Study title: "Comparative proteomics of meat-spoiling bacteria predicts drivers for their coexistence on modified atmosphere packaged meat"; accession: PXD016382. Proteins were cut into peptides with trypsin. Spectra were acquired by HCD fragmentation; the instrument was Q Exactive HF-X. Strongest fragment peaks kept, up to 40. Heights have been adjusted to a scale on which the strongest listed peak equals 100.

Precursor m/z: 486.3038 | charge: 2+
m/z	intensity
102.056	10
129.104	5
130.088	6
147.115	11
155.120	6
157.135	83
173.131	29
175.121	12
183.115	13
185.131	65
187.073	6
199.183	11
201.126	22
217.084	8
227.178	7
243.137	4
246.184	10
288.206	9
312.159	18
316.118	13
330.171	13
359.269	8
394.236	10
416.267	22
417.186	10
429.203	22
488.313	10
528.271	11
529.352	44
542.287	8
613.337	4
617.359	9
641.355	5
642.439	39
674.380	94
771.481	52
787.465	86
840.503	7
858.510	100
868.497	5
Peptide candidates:
* LSELLQIR | 99%
PTMs: none; Precursor mass error: +12.3 ppm; Matched intensity: 46%; Bonds covered: 7 of 7; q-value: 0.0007; Order not shown by the fragments: none
Marked peaks: imm E (102.06) | a2 (173.13) | y1 (175.12) | b2-H2O (183.12) | int(LL-CO) (199.18) | b2 (201.13) | int(SE) (217.08) | int(LL) (227.18) | int(EL) (243.14) | y2 (288.21) | b3-H2O (312.16) | b3 (330.17) | y3 (416.27) | y4 (529.35) | y5 (642.44) | y6 (771.48) | y7-H2O (840.50) | y7 (858.51)